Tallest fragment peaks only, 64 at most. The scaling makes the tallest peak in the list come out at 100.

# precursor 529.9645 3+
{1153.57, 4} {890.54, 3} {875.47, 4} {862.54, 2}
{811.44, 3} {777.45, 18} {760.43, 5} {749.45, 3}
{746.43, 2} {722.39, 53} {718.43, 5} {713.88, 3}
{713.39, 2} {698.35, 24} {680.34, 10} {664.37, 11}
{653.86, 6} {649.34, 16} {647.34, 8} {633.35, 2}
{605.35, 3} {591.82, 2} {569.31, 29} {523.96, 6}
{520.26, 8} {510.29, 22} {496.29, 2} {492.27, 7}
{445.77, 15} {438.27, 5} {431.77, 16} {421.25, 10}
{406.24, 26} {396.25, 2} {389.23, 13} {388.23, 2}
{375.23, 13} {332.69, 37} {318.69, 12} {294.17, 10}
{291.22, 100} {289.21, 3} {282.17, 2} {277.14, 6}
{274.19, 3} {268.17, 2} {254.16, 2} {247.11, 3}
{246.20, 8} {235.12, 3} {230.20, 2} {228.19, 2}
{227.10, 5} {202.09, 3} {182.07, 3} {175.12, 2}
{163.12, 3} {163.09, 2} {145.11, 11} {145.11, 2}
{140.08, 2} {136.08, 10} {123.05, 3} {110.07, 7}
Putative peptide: (itraq4)-HRPELIEYDK(itraq4) [0.99]
Theoretical neutral mass: 1586.8660 Da
Precursor mass error: +3.6 ppm
Intensity explained: 66%
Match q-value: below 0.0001
Source protein: Alpha-actinin-4 (ACTN4, O43707)
Taxon: Homo sapiens
Residues whose order the peaks leave open: none
Labelled peaks: 110.07 imm. H, 136.08 imm. Y, 227.10 internal PE, 254.16 internal RP, 268.17 b3^2, 274.19 y1-NH3, 282.17 b1, 291.22 y1, 332.69 b4^2, 388.23 y2-H2O, 389.23 b5^2, 406.24 y2, 421.25 b2-NH3, 438.27 b2, 445.77 b6^2, 510.29 b7^2, 523.96 parent-H2O^3, 569.31 y3, 591.82 b8^2, 647.34 b4-NH3, 649.34 b9^2, 653.86 y9^2, 664.37 b4, 680.34 y4-H2O, 698.35 y4, 749.45 a5, 760.43 b5-NH3, 777.45 b5, 811.44 y5, 862.54 a6, 890.54 b6

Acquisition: The origin of the sample is Homo sapiens. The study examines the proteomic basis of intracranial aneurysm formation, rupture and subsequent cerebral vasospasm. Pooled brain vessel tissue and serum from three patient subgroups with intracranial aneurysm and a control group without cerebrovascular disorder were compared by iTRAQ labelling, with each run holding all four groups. Sample details: material: brain vessel tissue; groups in itraq mix: control and three intracranial aneurysm subgroups (pooled). Peptides were produced with trypsin as the protease. The spectra come from LTQ Orbitrap, and fragmentation was by HCD.